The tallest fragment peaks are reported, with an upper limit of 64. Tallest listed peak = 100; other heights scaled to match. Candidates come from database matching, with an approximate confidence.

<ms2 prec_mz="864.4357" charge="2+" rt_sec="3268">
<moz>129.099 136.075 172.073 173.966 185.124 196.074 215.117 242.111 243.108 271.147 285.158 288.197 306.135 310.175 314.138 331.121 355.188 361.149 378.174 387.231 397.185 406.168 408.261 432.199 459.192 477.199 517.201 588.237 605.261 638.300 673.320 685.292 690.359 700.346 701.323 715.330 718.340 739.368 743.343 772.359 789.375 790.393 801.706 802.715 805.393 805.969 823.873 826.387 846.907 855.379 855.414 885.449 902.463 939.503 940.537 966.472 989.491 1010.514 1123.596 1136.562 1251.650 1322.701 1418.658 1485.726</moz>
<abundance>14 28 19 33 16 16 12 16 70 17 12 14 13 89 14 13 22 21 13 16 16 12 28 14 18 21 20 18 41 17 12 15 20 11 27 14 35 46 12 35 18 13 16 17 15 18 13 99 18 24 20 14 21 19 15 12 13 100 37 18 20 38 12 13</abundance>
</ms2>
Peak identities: y2 +YK at 310.175, y5 +NDV at 638.300, y6 +T at 739.368, y7 +S at 826.387, y9 +AI at 1010.514, y10 +I at 1123.596, y11 +Q at 1251.650, y12 +A at 1322.701, y13 +Y at 1485.726, b2 +GN at 172.073, b3 +A at 243.108, b4 +Y at 406.168, b5 +A at 477.199, b6 +Q at 605.261, b7 +I at 718.340, b8 +A at 789.375, b9 +I at 902.463, b10 +S at 989.491, b14 at 1418.658, b5-H2O at 459.192, b6-NH3 at 588.237, b7-H2O at 700.346, b7-NH3 at 701.323, b8-NH3 at 772.359, b9-NH3 at 885.449, a3 at 215.117, a4 at 378.174, parent-H2O(2+) at 855.414, internal TND at 331.121, immonium Y at 136.075
Top hit: GNAYAQIAISTNDVYK 99%
Mods: none | Chemical formula: C76H118N20O26 | Monoisotopic mass: 1726.8526 Da | Error: +2.4 ppm | Source protein: Lactoylglutathione lyase (L484_018049, W9R364) | Position in protein: 223-238

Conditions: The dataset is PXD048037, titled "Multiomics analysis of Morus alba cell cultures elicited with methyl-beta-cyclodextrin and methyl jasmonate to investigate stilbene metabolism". The sample is from Morus alba. Recorded for this sample: material: suspension culture cells; extract: total protein, phenol extraction, tryptic digest. The peptides come from proteins digested with trypsin. The instrument in this experiment was 6550 iFunnel Q-TOF LC/MS; ions were fragmented by CID.